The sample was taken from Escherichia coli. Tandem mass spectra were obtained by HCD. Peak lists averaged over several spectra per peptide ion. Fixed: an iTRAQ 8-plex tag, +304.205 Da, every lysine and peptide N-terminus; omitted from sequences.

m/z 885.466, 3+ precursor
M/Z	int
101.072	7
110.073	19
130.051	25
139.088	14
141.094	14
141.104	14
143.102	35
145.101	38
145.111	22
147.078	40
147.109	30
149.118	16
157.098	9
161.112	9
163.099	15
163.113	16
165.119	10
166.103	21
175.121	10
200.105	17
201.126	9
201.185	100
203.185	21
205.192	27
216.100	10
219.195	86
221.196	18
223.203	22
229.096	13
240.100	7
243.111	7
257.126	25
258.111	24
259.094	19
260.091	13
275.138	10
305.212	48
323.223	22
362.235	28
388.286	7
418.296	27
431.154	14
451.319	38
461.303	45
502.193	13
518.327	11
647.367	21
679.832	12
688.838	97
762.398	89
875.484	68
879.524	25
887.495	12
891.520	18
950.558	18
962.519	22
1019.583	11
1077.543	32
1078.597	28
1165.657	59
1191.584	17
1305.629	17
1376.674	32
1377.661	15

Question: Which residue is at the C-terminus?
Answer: Q, glutamine.

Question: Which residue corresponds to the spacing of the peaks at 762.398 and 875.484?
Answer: The observed gap, 113.086, agrees with the residue mass of leucine or isoleucine (L/I), 113.084.

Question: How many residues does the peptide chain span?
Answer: Its length is 22 residues.

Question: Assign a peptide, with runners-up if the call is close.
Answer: GVGEDISDGGNAISGAATKAQQ
Match probability: 99%

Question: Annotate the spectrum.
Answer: 762.398 is b5, 875.484 is b6, 1165.657 is y9, 305.212 is whole tag, 461.303 is b2, 147.078 is y1, 1077.543 is b8, 1376.674 is b12, 362.235 is b1, 879.524 is y5, 130.051 is y1-NH3, 257.126 is y2-H2O, 258.111 is y2-NH3, 962.519 is b7, 647.367 is b4, 950.558 is y6, 1305.629 is b11, 200.105 is internal GAA, 1191.584 is b10, 1377.661 is b12 M+1, 229.096 is internal GGN, 260.091 is internal SDG, 518.327 is b3, 216.100 is internal SGA, 275.138 is y2, 243.111 is internal GNA, 101.072 is Imm-Q

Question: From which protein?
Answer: Entericidin B (ecnB, P0ADB7), residues 27 to 48.

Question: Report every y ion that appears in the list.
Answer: y1, y2, y5, y6 and y9.